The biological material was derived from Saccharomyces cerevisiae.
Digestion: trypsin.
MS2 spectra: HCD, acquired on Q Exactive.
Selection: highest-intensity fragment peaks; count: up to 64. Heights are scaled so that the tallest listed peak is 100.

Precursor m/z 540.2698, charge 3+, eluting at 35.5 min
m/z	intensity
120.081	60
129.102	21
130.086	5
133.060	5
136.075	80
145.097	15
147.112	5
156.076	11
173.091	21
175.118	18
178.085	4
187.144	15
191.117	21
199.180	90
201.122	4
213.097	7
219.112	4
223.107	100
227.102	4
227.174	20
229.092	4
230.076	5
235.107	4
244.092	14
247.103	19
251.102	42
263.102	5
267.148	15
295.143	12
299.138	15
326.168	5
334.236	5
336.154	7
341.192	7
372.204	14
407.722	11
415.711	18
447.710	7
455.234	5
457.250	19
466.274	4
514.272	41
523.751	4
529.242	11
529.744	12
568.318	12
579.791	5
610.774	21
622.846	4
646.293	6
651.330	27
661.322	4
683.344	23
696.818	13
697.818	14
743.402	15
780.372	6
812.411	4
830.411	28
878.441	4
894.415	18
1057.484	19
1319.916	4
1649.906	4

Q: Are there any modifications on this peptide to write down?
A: No.

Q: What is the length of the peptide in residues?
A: The peptide has 14 residues.

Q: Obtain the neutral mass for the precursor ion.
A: 1617.788 Da = 3 × (m/z − 1.00728).

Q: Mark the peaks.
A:
136.08 → Y immonium
175.12 → y1
199.18 → a2
227.17 → b2
326.17 → y6^2+
336.15 → internal-TAY
447.71 → y8^2+
457.25 → y4
514.27 → y5
529.24 → y9^2+
529.74 → y9^2+ isotope
610.77 → y10^2+
646.29 → y11^2+
651.33 → y6
696.82 → y12^2+
780.37 → y7
894.42 → y8
1057.48 → y9

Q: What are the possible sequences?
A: LITAYYNEHGPGQR
Confidence in the match: 99%